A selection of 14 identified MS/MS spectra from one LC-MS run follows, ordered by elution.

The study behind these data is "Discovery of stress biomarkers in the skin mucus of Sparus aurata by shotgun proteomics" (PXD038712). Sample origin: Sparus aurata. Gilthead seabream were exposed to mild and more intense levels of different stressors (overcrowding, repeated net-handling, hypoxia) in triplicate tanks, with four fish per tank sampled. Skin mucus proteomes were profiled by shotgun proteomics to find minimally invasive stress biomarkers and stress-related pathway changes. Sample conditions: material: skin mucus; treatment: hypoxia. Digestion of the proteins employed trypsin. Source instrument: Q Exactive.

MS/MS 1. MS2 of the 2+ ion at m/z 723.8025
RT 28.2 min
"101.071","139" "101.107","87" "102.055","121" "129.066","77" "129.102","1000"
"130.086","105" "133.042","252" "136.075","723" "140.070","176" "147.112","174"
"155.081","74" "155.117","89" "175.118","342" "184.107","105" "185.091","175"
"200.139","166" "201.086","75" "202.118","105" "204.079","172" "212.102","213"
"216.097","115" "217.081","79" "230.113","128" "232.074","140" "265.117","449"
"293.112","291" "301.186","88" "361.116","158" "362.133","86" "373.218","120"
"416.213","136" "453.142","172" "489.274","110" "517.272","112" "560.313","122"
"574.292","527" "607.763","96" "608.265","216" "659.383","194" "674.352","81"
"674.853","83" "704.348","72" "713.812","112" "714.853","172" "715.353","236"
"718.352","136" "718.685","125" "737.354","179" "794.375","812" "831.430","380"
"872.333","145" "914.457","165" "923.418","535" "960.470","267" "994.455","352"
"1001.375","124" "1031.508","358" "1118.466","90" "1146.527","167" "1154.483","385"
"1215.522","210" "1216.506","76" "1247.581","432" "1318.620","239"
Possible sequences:
1. YEC[Carbamidomethyl]AEGYGGSPTR: 0.99
Mass error: +1.6 ppm
Order not fixed by the main ion series: Y1-E2, G9-S10, P11-T12
Fragment assignments: 175.118 -> y1, 373.218 -> y3, 517.272 -> y5, 574.292 -> y6, 737.354 -> y7, 794.375 -> y8, 923.418 -> y9, 994.455 -> y10, 1154.483 -> y11, 293.112 -> b2, 453.142 -> b3, 265.117 -> a2, 361.116 -> int EC[Carbamidomethyl]A, 102.055 -> E immonium, 133.042 -> C(cam) immonium, 136.075 -> Y immonium

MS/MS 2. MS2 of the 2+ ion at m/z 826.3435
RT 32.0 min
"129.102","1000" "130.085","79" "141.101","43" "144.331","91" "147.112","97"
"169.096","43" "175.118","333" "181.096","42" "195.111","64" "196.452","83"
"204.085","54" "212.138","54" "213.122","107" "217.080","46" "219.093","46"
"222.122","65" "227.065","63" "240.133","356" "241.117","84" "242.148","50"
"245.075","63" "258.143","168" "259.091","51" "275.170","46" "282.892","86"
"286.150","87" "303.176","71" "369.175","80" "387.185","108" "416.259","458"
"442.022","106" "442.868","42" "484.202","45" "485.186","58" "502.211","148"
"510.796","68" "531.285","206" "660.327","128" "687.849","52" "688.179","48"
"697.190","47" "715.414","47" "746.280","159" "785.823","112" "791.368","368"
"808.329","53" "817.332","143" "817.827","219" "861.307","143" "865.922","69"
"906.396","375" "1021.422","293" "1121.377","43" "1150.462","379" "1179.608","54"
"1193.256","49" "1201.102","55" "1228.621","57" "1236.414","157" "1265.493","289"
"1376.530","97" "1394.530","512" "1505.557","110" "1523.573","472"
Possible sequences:
1. KEEDEDDMEDLQR: 0.99
Mass error: +2.7 ppm
Protein: Charged multivesicular body protein 4Bb (LOC115585719, A0A671VWL8)
Order not fixed by the main ion series: none
Fragment assignments: 175.118 -> y1, 303.176 -> y2, 416.259 -> y3, 531.285 -> y4, 660.327 -> y5, 791.368 -> y6, 906.396 -> y7, 1021.422 -> y8, 1150.462 -> y9, 1265.493 -> y10, 1394.530 -> y11, 1523.573 -> y12, 258.143 -> b2, 387.185 -> b3, 502.211 -> b4, 746.280 -> b6, 861.307 -> b7, 1121.377 -> b9, 1236.414 -> b10, 286.150 -> y2-NH3, 1376.530 -> y11-H2O, 1505.557 -> y12-H2O, 240.133 -> b2-H2O, 241.117 -> b2-NH3, 369.175 -> b3-H2O, 484.202 -> b4-H2O, 485.186 -> b4-NH3, 817.332 -> prec-H2O++, 817.827 -> prec-NH3++, 217.080 -> int ED-CO, 227.065 -> int ED-H2O, 242.148 -> int LQ, 245.075 -> int ED, 259.091 -> int EE

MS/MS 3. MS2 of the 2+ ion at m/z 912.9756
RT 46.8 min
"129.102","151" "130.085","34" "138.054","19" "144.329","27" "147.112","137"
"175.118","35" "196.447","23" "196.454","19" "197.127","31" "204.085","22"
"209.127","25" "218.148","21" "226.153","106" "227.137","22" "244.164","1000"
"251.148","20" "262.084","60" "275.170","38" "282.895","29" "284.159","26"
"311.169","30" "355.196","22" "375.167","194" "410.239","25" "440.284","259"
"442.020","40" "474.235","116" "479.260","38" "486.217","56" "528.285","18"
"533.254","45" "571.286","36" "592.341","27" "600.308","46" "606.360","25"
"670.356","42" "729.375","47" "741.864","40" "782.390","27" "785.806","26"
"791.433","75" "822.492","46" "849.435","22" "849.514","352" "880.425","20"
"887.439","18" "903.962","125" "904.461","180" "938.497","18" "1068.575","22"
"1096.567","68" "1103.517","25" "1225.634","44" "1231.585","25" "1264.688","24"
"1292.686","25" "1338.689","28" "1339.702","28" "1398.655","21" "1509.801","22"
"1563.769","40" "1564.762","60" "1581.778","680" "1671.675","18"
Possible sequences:
1. QDISRPQLSAPVSSDPK: 0.90
Mass error: -0.6 ppm
Protein: Envoplakin a (evpla, A0A671YGU6)
Order not fixed by the main ion series: Q1-D2, I3-R5, P6-L8, S9-A10, P11-V12, S13-D15
Fragment assignments: 147.112 -> y1, 244.164 -> y2, 533.254 -> y5, 729.375 -> y7, 887.439 -> y9, 1225.634 -> y12, 791.433 -> y15++, 600.308 -> b5, 938.497 -> b8, 1096.567 -> b10, 1292.686 -> b12, 1581.778 -> b15, 129.102 -> y1-H2O, 130.085 -> y1-NH3, 226.153 -> y2-H2O, 227.137 -> y2-NH3, 1563.769 -> b15-H2O, 1564.762 -> b15-NH3, 1068.575 -> a10, 1264.688 -> a12, 903.962 -> prec-H2O++, 904.461 -> prec-NH3++, 197.127 -> int PV, 284.159 -> int PVS, 355.196 -> int SAPV, 486.217 -> int PVSSD

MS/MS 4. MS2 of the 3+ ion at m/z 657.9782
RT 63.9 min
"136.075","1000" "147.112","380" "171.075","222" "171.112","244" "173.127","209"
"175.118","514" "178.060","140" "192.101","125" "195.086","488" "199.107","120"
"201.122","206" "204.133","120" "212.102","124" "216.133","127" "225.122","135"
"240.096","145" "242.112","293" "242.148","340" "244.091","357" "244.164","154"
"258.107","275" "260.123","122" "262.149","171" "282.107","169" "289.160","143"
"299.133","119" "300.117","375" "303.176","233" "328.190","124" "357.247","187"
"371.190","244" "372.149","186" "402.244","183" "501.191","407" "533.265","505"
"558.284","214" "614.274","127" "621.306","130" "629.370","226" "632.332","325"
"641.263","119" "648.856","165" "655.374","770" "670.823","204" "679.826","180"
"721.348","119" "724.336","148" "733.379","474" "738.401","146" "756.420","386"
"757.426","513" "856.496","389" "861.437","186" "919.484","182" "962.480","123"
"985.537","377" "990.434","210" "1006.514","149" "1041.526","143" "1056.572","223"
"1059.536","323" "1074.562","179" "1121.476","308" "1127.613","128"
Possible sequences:
1. DQQELPSDPTQTVTEQR: 0.99
Mass error: -2.7 ppm
Protein: Haloacid dehalogenase-like hydrolase domain-containing 5 (HDHD5, A0A671U0D4)
Order not fixed by the main ion series: D1-Q2, P6-D8, T14-E15
Fragment assignments: 175.118 -> y1, 303.176 -> y2, 533.265 -> y4, 632.332 -> y5, 733.379 -> y6, 861.437 -> y7, 962.480 -> y8, 1059.536 -> y9, 679.826 -> y12++, 244.091 -> b2, 372.149 -> b3, 501.191 -> b4, 614.274 -> b5, 1041.526 -> y9-H2O, 670.823 -> y12-H2O++, 282.107 -> int PSD-H2O, 300.117 -> int PSD, 371.190 -> int QEL
Looks chimeric with: STAAEVQQVLNR [z=2] - 260.123 -> b3, 289.160 -> y2, 402.244 -> y3, 629.370 -> y5, 757.426 -> y6, 856.496 -> y7, 985.537 -> y8, 1056.572 -> y9, 1127.613 -> y10

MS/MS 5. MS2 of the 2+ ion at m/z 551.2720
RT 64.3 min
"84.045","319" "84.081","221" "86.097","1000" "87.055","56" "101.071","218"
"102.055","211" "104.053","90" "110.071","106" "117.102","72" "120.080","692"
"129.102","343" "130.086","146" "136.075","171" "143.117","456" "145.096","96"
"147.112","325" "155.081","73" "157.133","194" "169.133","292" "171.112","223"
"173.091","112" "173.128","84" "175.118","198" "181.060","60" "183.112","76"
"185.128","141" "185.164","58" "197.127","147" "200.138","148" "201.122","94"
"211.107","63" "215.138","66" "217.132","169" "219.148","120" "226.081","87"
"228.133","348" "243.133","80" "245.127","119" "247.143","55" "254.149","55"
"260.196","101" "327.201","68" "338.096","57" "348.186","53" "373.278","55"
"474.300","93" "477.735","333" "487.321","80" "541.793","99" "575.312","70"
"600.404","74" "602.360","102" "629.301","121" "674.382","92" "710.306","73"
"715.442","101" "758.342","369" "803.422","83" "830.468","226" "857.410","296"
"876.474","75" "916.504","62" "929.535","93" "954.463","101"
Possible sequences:
1. FPVEQYYR: 0.99
Mass error: +0.3 ppm
Protein: Translin (TSN, A0A671XMP1)
Order not fixed by the main ion series: Q5-Y7
Fragment assignments: 175.118 -> y1, 629.301 -> y4, 758.342 -> y5, 857.410 -> y6, 954.463 -> y7, 477.735 -> y7++, 245.127 -> b2, 217.132 -> a2, 84.045 -> E-H2O immonium, 101.071 -> Q immonium, 102.055 -> E immonium, 120.080 -> F immonium, 136.075 -> Y immonium

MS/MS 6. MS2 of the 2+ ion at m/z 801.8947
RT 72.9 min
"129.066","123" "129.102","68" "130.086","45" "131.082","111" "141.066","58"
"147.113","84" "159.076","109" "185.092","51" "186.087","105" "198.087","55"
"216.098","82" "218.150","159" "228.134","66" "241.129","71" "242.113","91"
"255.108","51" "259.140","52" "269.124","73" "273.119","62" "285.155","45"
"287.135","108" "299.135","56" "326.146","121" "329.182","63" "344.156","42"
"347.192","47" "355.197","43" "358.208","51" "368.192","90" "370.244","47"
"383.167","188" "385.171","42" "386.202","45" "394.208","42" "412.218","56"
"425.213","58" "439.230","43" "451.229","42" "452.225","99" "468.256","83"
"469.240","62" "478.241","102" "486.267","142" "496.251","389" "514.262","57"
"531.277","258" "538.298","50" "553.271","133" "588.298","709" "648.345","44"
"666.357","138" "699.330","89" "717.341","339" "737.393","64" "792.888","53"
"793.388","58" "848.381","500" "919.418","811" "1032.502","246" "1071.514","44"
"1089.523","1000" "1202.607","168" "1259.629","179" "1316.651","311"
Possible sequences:
1. GAGTGGLGLAMEGPSEAK: 0.99
Mass error: +1.8 ppm
Protein: Filamin A (flna, A0A671TIY6)
Order not fixed by the main ion series: G1-A2, P14-S15
Fragment assignments: 147.113 -> y1, 218.150 -> y2, 347.192 -> y3, 531.277 -> y5, 588.298 -> y6, 717.341 -> y7, 848.381 -> y8, 919.418 -> y9, 1032.502 -> y10, 1089.523 -> y11, 1202.607 -> y12, 1259.629 -> y13, 1316.651 -> y14, 129.066 -> b2, 186.087 -> b3, 287.135 -> b4, 344.156 -> b5, 514.262 -> b7, 129.102 -> y1-H2O, 130.086 -> y1-NH3, 329.182 -> y3-H2O, 699.330 -> y7-H2O, 1071.514 -> y11-H2O, 269.124 -> b4-H2O, 326.146 -> b5-H2O, 383.167 -> b6-H2O, 496.251 -> b7-H2O, 553.271 -> b8-H2O, 666.357 -> b9-H2O, 737.393 -> b10-H2O, 259.140 -> a4, 486.267 -> a7, 792.888 -> prec-H2O++, 131.082 -> int GT-CO, 141.066 -> int GT-H2O, 159.076 -> int GT, 185.092 -> int PS, 198.087 -> int GTG-H2O, 216.098 -> int GTG, 228.134 -> int GGL, 242.113 -> int GPS, 273.119 -> int GTGG, 285.155 -> int GGLG, 385.171 -> int PSEA, 793.388 -> prec-H2O++ 13C

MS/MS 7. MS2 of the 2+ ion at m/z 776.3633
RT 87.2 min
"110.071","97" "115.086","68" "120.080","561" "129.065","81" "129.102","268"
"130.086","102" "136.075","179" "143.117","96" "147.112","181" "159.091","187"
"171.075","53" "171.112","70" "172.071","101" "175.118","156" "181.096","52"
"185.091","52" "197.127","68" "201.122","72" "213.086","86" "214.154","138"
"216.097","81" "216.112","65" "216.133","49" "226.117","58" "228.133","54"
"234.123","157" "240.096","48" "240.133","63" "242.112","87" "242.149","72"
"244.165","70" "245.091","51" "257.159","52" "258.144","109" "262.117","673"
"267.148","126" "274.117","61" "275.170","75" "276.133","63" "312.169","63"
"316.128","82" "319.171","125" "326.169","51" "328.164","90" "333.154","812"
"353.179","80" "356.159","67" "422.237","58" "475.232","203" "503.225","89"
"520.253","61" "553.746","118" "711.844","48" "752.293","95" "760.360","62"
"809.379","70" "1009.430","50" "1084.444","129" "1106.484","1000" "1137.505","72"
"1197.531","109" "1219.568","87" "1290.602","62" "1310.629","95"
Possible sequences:
1. NFALPSGISAC[Carbamidomethyl]DSGR: 0.99
Mass error: -1.7 ppm
Protein: Vacuolar protein sorting-associated protein 11 homolog (VPS11, A0A671UDU0)
Order not fixed by the main ion series: N1-F2, S6-I8, S9-D12, S13-G14
Fragment assignments: 175.118 -> y1, 319.171 -> y3, 752.293 -> y7, 1009.430 -> y10, 1106.484 -> y11, 553.746 -> y11++, 1219.568 -> y12, 1290.602 -> y13, 262.117 -> b2, 333.154 -> b3, 245.091 -> b2-NH3, 316.128 -> b3-NH3, 234.123 -> a2, 143.117 -> int GI-CO, 171.112 -> int GI, 185.091 -> int PS, 201.122 -> int IS, 240.133 -> int SGI-H2O, 242.112 -> int PSG, 258.144 -> int SGI, 120.080 -> F immonium

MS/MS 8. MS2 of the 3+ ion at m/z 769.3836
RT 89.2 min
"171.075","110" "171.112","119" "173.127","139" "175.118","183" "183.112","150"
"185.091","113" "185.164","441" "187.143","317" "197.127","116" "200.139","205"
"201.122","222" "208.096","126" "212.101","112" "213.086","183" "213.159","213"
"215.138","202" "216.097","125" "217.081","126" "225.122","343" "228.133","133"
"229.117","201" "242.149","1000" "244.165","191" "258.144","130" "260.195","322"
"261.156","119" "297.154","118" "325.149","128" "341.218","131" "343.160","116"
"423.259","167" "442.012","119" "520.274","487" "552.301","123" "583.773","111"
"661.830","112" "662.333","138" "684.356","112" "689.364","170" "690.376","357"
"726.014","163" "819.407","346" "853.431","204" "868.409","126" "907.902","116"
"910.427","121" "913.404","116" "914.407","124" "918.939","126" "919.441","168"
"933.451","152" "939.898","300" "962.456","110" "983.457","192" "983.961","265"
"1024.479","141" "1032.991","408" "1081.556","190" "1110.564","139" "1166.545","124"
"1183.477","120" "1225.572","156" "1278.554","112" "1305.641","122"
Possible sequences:
1. IQVETSNTQSHWETIEYIK: 0.99
Mass error: +2.7 ppm
Order not fixed by the main ion series: I1-Q2, S6-Q9, S10-H11, W12-I15, I18-K19
Fragment assignments: 260.195 -> y2, 423.259 -> y3, 552.301 -> y4, 1081.556 -> y8, 1305.641 -> y10, 868.409 -> y14++, 918.939 -> y15++, 983.457 -> y16++, 1032.991 -> y17++, 242.149 -> b2, 341.218 -> b3, 1225.572 -> b11, 910.427 -> y15-NH3++, 1024.479 -> y17-NH3++, 225.122 -> b2-NH3, 919.441 -> y15++ 13C, 983.961 -> y16++ 13C

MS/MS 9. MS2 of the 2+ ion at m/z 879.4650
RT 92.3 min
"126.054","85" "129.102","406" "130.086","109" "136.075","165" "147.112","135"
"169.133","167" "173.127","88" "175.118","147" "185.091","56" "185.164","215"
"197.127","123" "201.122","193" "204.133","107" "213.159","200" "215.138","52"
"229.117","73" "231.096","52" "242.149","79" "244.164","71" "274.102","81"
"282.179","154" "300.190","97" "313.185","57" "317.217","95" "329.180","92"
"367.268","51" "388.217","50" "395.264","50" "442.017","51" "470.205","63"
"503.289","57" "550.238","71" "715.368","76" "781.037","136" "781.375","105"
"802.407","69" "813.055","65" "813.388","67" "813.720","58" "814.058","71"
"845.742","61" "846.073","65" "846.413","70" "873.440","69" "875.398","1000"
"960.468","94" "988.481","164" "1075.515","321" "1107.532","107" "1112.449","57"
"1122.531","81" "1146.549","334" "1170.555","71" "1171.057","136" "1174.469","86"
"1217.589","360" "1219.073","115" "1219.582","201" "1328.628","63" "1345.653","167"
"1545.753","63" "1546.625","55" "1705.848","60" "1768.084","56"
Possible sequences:
1. VLSLQAASIPVEC[Carbamidomethyl]SQR: 0.99
Mass error: +0.7 ppm
Protein: Nuclear factor of activated T cells 3 (NFATC3, A0A671VI01)
Order not fixed by the main ion series: V1-L2, P10-E12, C13-Q15
Fragment assignments: 175.118 -> y1, 550.238 -> y4, 875.398 -> y7, 988.481 -> y8, 1075.515 -> y9, 1146.549 -> y10, 1217.589 -> y11, 1345.653 -> y12, 1545.753 -> y14, 213.159 -> b2, 300.190 -> b3, 1328.628 -> y12-NH3, 282.179 -> b3-H2O, 395.264 -> b4-H2O, 185.164 -> a2, 169.133 -> int PV-CO, 173.127 -> int LS-CO, 197.127 -> int PV, 201.122 -> int LS, 229.117 -> int VE, 242.149 -> int LQ, 313.185 -> int LQA, 329.180 -> int SLQ

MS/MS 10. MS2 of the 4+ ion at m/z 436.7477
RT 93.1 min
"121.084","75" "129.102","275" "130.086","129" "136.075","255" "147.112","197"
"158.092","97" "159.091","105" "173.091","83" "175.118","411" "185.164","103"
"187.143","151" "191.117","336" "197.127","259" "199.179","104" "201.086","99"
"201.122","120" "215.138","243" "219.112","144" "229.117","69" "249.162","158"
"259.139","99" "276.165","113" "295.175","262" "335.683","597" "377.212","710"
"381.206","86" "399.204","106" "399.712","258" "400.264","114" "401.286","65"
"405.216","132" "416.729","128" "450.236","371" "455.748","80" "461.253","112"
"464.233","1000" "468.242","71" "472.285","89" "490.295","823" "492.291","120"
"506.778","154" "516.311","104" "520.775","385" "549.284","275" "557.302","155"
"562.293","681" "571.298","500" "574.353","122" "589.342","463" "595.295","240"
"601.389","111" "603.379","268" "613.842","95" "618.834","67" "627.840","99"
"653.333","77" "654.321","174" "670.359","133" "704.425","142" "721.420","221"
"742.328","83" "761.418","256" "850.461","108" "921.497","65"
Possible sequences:
1. RRELDQELTILTTR: 0.99
Mass error: -1.3 ppm
Protein: Periplakin (PPL, A0A671V0I1)
Order not fixed by the main ion series: R1-D5
Fragment assignments: 175.118 -> y1, 276.165 -> y2, 377.212 -> y3, 490.295 -> y4, 603.379 -> y5, 704.425 -> y6, 670.359 -> b5, 335.683 -> b5++, 399.712 -> b6++, 464.233 -> b7++, 520.775 -> b8++, 571.298 -> b9++, 381.206 -> b9+++, 627.840 -> b10++, 158.092 -> y1-NH3, 259.139 -> y2-NH3, 472.285 -> y4-H2O, 653.333 -> b5-NH3, 562.293 -> b9-H2O++, 618.834 -> b10-H2O++, 187.143 -> int LT-CO, 197.127 -> int LT-H2O, 201.122 -> int LD-CO, 215.138 -> int LT, 229.117 -> int LD

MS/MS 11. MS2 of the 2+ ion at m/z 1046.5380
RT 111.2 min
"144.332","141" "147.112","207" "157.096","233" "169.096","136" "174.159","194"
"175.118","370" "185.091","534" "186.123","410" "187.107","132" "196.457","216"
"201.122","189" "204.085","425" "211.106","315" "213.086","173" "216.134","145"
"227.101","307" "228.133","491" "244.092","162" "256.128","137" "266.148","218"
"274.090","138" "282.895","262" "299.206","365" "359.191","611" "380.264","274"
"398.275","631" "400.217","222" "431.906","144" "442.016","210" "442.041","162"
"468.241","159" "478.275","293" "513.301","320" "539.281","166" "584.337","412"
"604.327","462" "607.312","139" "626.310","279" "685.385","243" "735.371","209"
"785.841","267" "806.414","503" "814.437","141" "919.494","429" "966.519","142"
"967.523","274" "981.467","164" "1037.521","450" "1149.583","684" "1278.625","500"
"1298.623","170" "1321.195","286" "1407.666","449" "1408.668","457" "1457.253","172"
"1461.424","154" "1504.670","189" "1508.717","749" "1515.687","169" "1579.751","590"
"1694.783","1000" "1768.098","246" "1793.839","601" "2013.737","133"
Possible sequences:
1. LGKVDATEETELAQEFGVR: 0.90
Mass error: +6.2 ppm
Protein: Protein disulfide-isomerase (P4HB, A0A671TNP4)
Order not fixed by the main ion series: L1-K3, T10-E11, F16-V18
Fragment assignments: 175.118 -> y1, 478.275 -> y4, 607.312 -> y5, 735.371 -> y6, 806.414 -> y7, 919.494 -> y8, 1149.583 -> y10, 1278.625 -> y11, 1407.666 -> y12, 1508.717 -> y13, 1579.751 -> y14, 1694.783 -> y15, 1793.839 -> y16, 299.206 -> b3, 398.275 -> b4, 513.301 -> b5, 584.337 -> b6, 685.385 -> b7, 981.467 -> y18-NH3++, 380.264 -> b4-H2O, 1037.521 -> prec-H2O++, 157.096 -> int GV, 186.123 -> int GK, 400.217 -> int GKVD, 1408.668 -> y12 13C

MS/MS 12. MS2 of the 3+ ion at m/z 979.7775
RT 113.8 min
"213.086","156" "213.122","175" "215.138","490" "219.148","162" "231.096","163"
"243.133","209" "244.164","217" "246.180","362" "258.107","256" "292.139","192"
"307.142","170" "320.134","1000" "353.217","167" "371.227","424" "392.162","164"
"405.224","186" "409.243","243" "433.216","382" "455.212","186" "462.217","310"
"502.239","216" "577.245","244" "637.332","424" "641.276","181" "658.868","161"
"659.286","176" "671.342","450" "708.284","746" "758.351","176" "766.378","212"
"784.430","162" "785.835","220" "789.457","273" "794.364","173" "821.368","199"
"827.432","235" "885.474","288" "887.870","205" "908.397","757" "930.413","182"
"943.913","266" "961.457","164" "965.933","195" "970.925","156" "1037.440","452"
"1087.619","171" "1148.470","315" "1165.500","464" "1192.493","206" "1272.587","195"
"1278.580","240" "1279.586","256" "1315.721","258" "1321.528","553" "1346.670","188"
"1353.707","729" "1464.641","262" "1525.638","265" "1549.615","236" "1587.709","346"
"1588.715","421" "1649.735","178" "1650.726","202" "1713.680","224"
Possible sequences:
1. EIETGEVTEQTAGQDALQESIMDDAEK: 0.99
Mass error: +0.9 ppm
Protein: Proteoglycan 4-like (LOC115566136, A0A671XEP0)
Order not fixed by the main ion series: E1-I2, E3-E6, T8-A12, G13-Q14, D15-A16, D24-K27
Fragment assignments: 462.217 -> y4, 577.245 -> y5, 708.284 -> y6, 821.368 -> y7, 908.397 -> y8, 1037.440 -> y9, 1165.500 -> y10, 1278.580 -> y11, 1464.641 -> y13, 1649.735 -> y15, 243.133 -> b2, 659.286 -> b6, 758.351 -> b7, 1148.470 -> y10-NH3, 455.212 -> b4-H2O, 641.276 -> b6-H2O, 215.138 -> a2, 1279.586 -> y11 13C, 1650.726 -> y15 13C

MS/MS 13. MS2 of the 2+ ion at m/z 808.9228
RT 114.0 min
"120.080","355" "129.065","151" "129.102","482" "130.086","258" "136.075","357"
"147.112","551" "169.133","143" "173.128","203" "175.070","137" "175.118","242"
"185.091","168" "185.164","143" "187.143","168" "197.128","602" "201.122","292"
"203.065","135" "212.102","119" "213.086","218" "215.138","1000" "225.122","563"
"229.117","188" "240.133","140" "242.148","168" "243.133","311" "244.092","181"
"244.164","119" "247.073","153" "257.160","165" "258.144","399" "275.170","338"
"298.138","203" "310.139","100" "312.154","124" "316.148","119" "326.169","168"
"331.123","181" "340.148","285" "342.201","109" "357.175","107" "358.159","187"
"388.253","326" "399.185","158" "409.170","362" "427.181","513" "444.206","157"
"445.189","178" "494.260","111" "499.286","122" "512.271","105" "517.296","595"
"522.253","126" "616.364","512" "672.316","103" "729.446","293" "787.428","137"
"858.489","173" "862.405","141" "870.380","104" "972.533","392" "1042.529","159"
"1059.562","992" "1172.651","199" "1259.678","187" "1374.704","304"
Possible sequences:
1. ELDSLSNEIVELQK: 0.99
Mass error: +0.3 ppm
Protein: Epidermal growth factor receptor pathway substrate 15 (EPS15, A0A671VFY9)
Order not fixed by the main ion series: E1-L2
Fragment assignments: 147.112 -> y1, 275.170 -> y2, 388.253 -> y3, 517.296 -> y4, 616.364 -> y5, 729.446 -> y6, 858.489 -> y7, 972.533 -> y8, 1059.562 -> y9, 1172.651 -> y10, 1259.678 -> y11, 1374.704 -> y12, 243.133 -> b2, 358.159 -> b3, 445.189 -> b4, 129.102 -> y1-H2O, 130.086 -> y1-NH3, 257.160 -> y2-H2O, 258.144 -> y2-NH3, 499.286 -> y4-H2O, 1042.529 -> y9-NH3, 225.122 -> b2-H2O, 340.148 -> b3-H2O, 427.181 -> b4-H2O, 870.380 -> b8-H2O, 215.138 -> a2, 173.128 -> int SL-CO, 175.070 -> int DS-CO, 201.122 -> int SL, 203.065 -> int DS, 229.117 -> int LD, 242.148 -> int LQ, 244.092 -> int NE, 298.138 -> int LDS-H2O, 316.148 -> int LDS, 331.123 -> int SNE, 342.201 -> int EIV, 357.175 -> int NEI, 444.206 -> int LSNE

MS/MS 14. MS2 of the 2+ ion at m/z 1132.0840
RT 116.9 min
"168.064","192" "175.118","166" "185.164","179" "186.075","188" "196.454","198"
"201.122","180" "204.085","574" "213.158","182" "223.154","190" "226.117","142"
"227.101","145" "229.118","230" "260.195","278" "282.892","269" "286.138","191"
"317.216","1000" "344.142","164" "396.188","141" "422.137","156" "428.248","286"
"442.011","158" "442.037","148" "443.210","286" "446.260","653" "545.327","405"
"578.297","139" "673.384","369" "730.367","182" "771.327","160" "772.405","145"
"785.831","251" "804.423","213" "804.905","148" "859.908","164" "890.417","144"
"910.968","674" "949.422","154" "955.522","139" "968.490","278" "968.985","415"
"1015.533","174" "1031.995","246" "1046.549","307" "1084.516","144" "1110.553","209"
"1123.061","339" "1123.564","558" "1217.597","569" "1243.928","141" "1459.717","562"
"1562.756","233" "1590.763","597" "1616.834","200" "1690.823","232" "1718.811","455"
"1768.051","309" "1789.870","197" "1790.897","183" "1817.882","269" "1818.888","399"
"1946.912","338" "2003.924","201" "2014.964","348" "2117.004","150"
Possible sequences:
1. VLDDLTTTRSDLEMQVEGLK: 0.90
Mass error: +5.4 ppm
Protein: Keratin 97 (LOC115578798, A0A671TRP5)
Order not fixed by the main ion series: V1-L2, L5-R9, S10-D11, L12-E13
Fragment assignments: 260.195 -> y2, 317.216 -> y3, 446.260 -> y4, 545.327 -> y5, 673.384 -> y6, 804.423 -> y7, 1046.549 -> y9, 910.968 -> y16++, 968.490 -> y17++, 213.158 -> b2, 443.210 -> b4, 1015.533 -> b9, 1217.597 -> b11, 1459.717 -> b13, 730.367 -> b13++, 1590.763 -> b14, 1718.811 -> b15, 859.908 -> b15++, 1817.882 -> b16, 1946.912 -> b17, 2003.924 -> b18, 2117.004 -> b19, 428.248 -> y4-H2O, 1690.823 -> y15-NH3, 185.164 -> a2, 1562.756 -> a14, 1123.061 -> prec-H2O++, 1123.564 -> prec-NH3++, 201.122 -> int LD-CO, 229.118 -> int LD, 286.138 -> int VEG, 344.142 -> int LDD, 968.985 -> y17++ 13C, 1818.888 -> b16 13C